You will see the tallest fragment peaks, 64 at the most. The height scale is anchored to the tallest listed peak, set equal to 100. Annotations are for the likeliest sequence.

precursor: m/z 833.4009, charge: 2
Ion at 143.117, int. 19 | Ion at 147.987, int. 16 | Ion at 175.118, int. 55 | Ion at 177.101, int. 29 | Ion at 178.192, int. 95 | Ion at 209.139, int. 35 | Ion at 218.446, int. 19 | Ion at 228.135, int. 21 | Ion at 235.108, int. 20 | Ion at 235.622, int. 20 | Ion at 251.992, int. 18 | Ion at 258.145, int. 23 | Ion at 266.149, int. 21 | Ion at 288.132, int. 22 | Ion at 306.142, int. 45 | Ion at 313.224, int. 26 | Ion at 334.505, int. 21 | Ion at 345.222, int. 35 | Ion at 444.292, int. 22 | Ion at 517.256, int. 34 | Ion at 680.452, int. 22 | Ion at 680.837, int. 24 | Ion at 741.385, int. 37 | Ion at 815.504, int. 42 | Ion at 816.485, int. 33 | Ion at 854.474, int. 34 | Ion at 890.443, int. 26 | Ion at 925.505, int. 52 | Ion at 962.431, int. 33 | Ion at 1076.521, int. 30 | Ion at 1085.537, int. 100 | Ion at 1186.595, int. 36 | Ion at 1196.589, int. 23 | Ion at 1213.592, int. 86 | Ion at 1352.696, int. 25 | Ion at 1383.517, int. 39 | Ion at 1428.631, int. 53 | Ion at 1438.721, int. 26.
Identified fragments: 175.118 -> y1 +R, 345.222 -> y3 +AV, 444.292 -> y4 +V, 741.385 -> y6 +C[Carbamidomethyl]H, 854.474 -> y7 +I, 925.505 -> y8 +A, 1085.537 -> y9 +C[Carbamidomethyl], 1213.592 -> y10 +Q, 680.837 -> y11(2+) +F, 306.142 -> b3 +GFT, 1196.589 -> y10-NH3, 288.132 -> b3-H2O, 177.101 -> a2
Hits: {"GFTFQC[Carbamidomethyl]AIC[Carbamidomethyl]HVAVR": "high"}
Theoretical neutral mass: 1664.7916 Da | Mass error: -2.6 ppm | Explained intensity: 43% | Backbone bonds with an ion: 9 of 13 | Observed mass: 1664.787 Da | Order taken from the database: G1-T3, C9-H10, A12-V13

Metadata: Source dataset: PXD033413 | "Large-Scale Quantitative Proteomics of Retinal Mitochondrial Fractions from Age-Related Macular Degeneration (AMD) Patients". The sample comes from Homo sapiens. The sample: material: retinal pigment epithelium, organelle-enriched fraction; clinical group: no AMD (Minnesota Grading System stage 1). Cleaved with trypsin. Instrument | Orbitrap Fusion Lumos.